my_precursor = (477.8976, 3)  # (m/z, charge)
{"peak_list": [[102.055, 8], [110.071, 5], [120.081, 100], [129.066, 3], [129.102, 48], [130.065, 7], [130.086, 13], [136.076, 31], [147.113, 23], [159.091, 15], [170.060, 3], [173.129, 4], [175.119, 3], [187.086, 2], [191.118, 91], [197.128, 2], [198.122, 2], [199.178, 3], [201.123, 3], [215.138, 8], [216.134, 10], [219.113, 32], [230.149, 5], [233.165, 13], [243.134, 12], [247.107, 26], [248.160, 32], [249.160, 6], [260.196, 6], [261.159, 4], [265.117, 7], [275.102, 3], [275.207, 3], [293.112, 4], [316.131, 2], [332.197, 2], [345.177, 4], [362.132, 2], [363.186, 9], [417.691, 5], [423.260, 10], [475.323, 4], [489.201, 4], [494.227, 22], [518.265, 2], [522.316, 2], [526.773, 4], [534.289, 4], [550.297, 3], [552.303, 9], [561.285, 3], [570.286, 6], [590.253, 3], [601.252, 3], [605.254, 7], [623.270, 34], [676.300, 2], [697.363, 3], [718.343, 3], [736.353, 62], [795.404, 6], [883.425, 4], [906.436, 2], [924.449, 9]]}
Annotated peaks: y1+ +K 147.11, y2+ +L 260.20, y3+ +Y 423.26, y4+ +E 552.30, y6+ +GW 795.40, y7+ +E 924.45, y8++ +K 526.77, y9++ +S 570.29, b2+ +EY 293.11, y1-H2O+ 129.10, y1-NH3+ 130.09, y4-H2O+ 534.29, y7-H2O+ 906.44, y8-NH3++ 518.27, y9-H2O++ 561.29, b2-H2O+ 275.10, b3-H2O+ 362.13, b6-H2O+ 676.30, a1+ 102.06, a2+ 265.12, internal SKE 345.18, Y immonium 136.08, W immonium 159.09
Candidate: EYSKEGWEYLK
Probability correct: 99%
Precursor mass error: -0.6 ppm
Matched intensity: 29%
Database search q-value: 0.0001
Protein: MICOS complex subunit MIC13 (Micos13, Q8R404)
Order not fixed by the main ion series: E1-Y2, G6-W7
Likely also present: AFLEMDTK, charge 2, m/z 477.73; its peaks: b2+ 219.11, y2+ 248.16, b3+ 332.20, y3+ 363.19, y4+ 494.23, y5+ 623.27, y6+ 736.35, y7+ 883.43

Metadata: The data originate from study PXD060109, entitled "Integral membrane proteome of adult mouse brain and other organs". Sample source (organism): Mus musculus. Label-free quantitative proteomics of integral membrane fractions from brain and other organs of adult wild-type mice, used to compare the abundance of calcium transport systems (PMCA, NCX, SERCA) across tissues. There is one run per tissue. Sample details: genotype: wild type; material: spleen; extract: integral membrane fraction (carbonate-extracted); time: adult. Cleaved with trypsin.